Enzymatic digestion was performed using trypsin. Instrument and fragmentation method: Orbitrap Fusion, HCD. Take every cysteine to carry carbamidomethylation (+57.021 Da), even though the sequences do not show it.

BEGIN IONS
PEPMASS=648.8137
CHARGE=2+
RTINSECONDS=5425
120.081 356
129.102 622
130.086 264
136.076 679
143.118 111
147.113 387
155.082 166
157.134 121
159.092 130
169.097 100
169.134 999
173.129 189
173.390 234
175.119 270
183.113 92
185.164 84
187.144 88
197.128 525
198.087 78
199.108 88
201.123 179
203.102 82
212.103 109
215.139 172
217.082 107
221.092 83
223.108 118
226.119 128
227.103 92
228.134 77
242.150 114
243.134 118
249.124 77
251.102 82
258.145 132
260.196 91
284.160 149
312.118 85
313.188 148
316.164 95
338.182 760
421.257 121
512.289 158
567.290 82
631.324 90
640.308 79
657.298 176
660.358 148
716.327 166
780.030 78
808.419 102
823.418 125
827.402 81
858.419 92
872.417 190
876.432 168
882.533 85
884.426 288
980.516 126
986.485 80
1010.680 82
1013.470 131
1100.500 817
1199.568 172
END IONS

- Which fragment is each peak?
  y1 at 175.119 | y2 at 338.182 | y5 at 657.298 | y7 at 827.402 | y8 at 884.426 | y9 at 1013.470 | y10 at 1100.500 | y11 at 1199.568 | b2 at 197.128 | b3 at 284.160 | a2 at 169.134 | internal SE at 217.082 | internal GGI at 228.134 | immonium F at 120.081 | immonium Y at 136.076

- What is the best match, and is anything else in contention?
  PVSEGGIGFDYR - firm, 99%

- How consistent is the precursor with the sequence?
  The theoretical m/z is 648.8146, which gives an error of -1.4 ppm.